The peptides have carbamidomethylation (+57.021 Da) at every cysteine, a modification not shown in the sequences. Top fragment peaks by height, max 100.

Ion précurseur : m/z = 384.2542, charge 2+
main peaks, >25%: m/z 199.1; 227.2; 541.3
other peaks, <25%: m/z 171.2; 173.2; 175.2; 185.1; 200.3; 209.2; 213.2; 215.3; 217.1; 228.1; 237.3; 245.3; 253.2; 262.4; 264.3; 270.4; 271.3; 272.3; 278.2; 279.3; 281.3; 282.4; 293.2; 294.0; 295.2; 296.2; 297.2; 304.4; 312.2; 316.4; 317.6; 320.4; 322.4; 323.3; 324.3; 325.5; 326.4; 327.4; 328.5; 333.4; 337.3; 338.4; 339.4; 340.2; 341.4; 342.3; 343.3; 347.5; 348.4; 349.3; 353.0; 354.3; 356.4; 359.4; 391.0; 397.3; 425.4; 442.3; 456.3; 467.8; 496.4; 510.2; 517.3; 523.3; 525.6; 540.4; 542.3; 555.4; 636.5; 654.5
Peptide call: IIVVASR(+10.01) 0.99
Chemical formula: C28[13C]6H64N6[15N]4O9
Error: -0.3 ppm
Share of listed intensity explained: 70%
Cleavages seen: 4 of 6
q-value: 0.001
Explained peaks:
| m/z | ion |
|---|---|
| 541.3 | y(5) |
| 227.2 | b(2) |
| 199.1 | a(2) |
| 442.3 | y(4) |
| 326.4 | b(3) |
| 542.3 | y(5) iso1 |
| 343.3 | y(3) |
| 555.4 | a(6) |
| 271.3 | y(5)(2+) |
| 185.1 | y(1) |
| 425.4 | b(4) |
| 523.3 | y(5)-H2O |

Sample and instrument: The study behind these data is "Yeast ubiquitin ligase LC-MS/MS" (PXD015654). The biological material was derived from Saccharomyces cerevisiae. The study screens for substrates of the yeast ubiquitin ligase Hrt3 (F-box subunit of the SCF complex) by combining SILAC quantitative proteomics with Hrt3 overexpression and knockout. Light- and heavy-labelled cultures are mixed, and ubiquitin conjugates or total lysates are separated by SDS-PAGE into gel slices for LC-MS/MS. The sample: material: cells; medium: synthetic complete medium (SILAC light/heavy); time: early logarithmic phase. Cleaved with trypsin. The spectra come from LTQ Orbitrap Velos, and fragmentation was by CID. Fragment m/z values are accurate only to about 0.5.